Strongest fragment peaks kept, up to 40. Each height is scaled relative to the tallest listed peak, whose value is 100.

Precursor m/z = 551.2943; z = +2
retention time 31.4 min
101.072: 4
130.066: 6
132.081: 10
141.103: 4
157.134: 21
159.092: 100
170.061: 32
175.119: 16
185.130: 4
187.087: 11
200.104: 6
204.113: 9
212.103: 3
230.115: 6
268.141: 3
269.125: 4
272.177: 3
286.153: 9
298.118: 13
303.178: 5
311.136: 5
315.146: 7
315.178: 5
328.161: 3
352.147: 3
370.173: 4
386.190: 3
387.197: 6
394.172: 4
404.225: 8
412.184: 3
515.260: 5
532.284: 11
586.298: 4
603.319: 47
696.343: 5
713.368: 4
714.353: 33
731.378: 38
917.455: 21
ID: ALWQAQTQR
Confidence: confident, 99%
Alternatives: none
Mods: none; Molecular formula: C48H76N16O14; Precursor error: +1.2 ppm; Cleavages seen: 7 of 8; From protein: Fumarate hydratase class II (fumC, Q8NRN8); Taxon: Corynebacterium glutamicum; Precursor neutral mass: 1100.574 Da; Order taken from the database: A1-L2
Identified fragments: imm(Q) (101.07), a2 (157.13), imm(W) (159.09), y1 (175.12), b2 (185.13), internal QA (200.10), internal QT-H2O (212.10), internal QT (230.12), y2-NH3 (286.15), y2 (303.18), internal WQ (315.15), internal QAQ (328.16), y3-NH3 (387.20), y3 (404.23), y4-NH3 (515.26), y4 (532.28), y5-NH3 (586.30), y5 (603.32), y6-H2O (713.37), y6-NH3 (714.35), y6 (731.38), y7 (917.46)

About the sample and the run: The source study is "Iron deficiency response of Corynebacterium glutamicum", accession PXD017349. Sample source (organism): Corynebacterium glutamicum ATCC 13032. Cells disrupted by bead beating; soluble proteins digested in solution with trypsin; ultrafiltered through a 10 kDa filter; nanoLC-MS/MS shotgun (DDA) and SWATH-MS on a TripleTOF 6600. Sample details: strain: ATCC 13032; genotype: wild type; material: cells; medium: glucose minimal medium; time: late exponential phase; treatment: regular iron; dose: 36 µM iron. Protease: trypsin. Instrument: TripleTOF 6600.